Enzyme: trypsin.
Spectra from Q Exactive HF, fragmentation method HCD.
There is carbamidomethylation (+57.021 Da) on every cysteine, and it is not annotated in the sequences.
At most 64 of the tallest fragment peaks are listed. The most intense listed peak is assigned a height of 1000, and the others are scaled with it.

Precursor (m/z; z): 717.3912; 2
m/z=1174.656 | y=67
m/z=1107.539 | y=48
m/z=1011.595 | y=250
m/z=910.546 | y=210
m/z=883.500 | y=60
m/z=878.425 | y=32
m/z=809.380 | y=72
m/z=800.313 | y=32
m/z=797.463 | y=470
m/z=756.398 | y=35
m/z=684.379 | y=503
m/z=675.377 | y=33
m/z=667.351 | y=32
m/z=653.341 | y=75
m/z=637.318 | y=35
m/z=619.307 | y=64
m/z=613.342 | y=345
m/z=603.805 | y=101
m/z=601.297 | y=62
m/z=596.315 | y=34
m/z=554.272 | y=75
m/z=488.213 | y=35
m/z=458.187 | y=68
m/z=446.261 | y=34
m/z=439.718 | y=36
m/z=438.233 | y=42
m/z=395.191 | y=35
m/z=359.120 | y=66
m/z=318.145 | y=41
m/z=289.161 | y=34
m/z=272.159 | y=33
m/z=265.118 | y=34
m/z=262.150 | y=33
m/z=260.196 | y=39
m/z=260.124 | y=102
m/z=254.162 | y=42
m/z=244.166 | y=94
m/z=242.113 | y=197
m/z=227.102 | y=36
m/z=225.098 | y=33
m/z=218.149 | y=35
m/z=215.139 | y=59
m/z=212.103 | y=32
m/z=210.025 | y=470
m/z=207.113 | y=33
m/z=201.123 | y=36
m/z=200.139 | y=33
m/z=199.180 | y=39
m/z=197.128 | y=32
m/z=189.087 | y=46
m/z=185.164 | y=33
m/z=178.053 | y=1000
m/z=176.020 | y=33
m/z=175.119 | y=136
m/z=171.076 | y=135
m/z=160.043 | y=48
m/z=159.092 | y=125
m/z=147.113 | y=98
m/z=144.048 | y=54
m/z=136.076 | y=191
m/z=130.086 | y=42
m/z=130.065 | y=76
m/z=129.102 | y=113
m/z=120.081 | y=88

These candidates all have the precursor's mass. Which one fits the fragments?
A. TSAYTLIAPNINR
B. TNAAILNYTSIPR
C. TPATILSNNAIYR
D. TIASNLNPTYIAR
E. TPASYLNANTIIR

Candidate A. The b and y ions that match come to 11 for A, 1 for B, 1 for C, 2 for D and 1 for E.

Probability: 0.99
Fragment annotation: imm Y (136.076), b2-H2O (171.076), y1 (175.119), b2 (189.087), internal TL-H2O (197.128), internal PN (212.103), internal TL (215.139), b3-H2O (242.113), b3 (260.124), internal YT (265.118), y2 (289.161), y5-NH3 (596.315), y5 (613.342), b6-H2O (619.307), b6 (637.318), y6-NH3 (667.351), y6 (684.379), y7 (797.463), y8 (910.546), y9 (1011.595), y10 (1174.656)